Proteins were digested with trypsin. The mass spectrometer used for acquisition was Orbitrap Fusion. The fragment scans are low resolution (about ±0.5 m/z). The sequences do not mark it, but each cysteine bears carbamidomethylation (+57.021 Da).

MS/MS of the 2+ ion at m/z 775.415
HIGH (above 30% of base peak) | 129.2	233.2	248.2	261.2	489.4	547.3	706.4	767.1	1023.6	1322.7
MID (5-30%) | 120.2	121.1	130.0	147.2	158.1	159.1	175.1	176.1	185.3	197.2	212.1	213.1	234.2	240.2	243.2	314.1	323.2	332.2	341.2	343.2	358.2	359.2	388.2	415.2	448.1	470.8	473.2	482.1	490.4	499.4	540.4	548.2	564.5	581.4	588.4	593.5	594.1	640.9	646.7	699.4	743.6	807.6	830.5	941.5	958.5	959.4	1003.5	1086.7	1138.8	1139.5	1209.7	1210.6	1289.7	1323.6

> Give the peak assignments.
- 175.1: y(1) +R
- 706.4: y(6)
- 807.6: y(7) +T
- 1023.6: y(9) +SE
- 1209.7: y(11) +AD
- 1322.7: y(12) +L
- 341.2: b(3) +KVL
- 743.6: b(7)
- 941.5: b(9) +TP
- 323.2: b(3)-H2O
- 499.4: a(5)
- 1210.6: y(11) isotope
- 1323.6: y(12) isotope

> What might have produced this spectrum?
KVLADSETPLSAYR
P(correct): 99%

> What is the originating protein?
Anthranilate synthase component 1 (trpE, A0QX93), residues 47 to 60.